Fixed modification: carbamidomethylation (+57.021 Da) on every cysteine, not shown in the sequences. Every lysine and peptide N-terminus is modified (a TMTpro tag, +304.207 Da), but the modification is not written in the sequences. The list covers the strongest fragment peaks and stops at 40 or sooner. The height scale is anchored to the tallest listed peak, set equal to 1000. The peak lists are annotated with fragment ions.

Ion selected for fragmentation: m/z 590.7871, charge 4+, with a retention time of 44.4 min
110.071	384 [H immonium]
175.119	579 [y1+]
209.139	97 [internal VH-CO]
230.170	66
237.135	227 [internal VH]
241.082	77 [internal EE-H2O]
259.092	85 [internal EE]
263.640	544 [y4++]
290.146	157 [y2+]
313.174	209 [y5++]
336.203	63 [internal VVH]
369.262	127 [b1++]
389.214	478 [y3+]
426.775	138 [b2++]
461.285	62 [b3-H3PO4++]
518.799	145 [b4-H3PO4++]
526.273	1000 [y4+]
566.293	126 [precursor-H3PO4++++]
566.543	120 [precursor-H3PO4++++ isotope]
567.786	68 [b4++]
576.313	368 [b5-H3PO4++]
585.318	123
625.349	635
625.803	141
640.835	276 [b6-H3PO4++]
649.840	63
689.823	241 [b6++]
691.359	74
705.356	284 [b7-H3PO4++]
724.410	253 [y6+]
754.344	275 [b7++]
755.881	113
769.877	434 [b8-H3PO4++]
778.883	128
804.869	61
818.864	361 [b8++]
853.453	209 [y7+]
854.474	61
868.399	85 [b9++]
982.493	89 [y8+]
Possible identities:
- KDS[Phospho]DDEEEVVHVDR (prob. 99%)
Share of listed intensity explained: 84%
Backbone bonds with an ion: 11 of 13
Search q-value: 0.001
Taxon: Mus musculus
Residues whose order the peaks leave open: S3-D4, D5-E6

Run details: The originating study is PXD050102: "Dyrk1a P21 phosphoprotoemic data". The sample was obtained from Mus musculus. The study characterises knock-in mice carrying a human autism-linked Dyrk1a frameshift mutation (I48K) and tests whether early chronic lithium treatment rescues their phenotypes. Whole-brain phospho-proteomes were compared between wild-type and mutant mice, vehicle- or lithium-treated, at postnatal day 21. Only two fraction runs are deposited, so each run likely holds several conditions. The sample: material: whole brain; time: postnatal day 21; extract: phosphopeptide immunoaffinity enrichment. Proteins were proteolysed with trypsin. Setup: Orbitrap Fusion, HCD.